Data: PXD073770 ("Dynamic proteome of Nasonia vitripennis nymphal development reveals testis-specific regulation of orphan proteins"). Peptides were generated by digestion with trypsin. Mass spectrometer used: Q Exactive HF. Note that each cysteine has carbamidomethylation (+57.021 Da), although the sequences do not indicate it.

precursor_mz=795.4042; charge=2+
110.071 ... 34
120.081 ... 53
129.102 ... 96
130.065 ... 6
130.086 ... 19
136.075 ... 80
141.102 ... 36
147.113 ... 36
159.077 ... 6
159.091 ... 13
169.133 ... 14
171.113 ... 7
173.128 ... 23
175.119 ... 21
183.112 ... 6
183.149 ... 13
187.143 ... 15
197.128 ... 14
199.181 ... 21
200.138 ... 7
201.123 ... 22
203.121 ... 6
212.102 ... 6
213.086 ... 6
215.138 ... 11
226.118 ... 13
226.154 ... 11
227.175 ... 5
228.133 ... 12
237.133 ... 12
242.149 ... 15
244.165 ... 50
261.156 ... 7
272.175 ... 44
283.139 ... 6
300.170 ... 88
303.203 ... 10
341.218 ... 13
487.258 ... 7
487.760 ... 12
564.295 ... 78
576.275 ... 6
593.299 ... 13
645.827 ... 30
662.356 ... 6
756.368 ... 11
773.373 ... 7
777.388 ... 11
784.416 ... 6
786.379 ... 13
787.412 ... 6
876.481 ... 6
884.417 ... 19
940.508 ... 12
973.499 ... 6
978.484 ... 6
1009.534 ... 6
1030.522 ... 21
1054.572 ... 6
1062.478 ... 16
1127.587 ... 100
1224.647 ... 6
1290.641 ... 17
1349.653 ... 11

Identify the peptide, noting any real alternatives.
IWYPGPQNVYQPK
Conf.: probable, 90%

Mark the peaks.
147.113 y1; 244.165 y2; 973.499 y8; 487.258 y8²⁺; 1030.522 y9; 1127.587 y10; 564.295 y10²⁺; 1290.641 y11; 645.827 y11²⁺; 300.170 b2; 129.102 y1-H2O; 130.086 y1-NH3; 226.154 y2-H2O; 272.175 a2; 226.118 int(PQ); 283.139 int(GPQ); 593.299 int(PGPQNV); 136.075 Imm-Y; 159.091 Imm-W

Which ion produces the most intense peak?
The peak at m/z 1127.587 belongs to y10, i.e. the last 10 residues (PGPQNVYQPK), charge 1+.

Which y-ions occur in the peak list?
y1, y2, y8, y9, y10 and y11.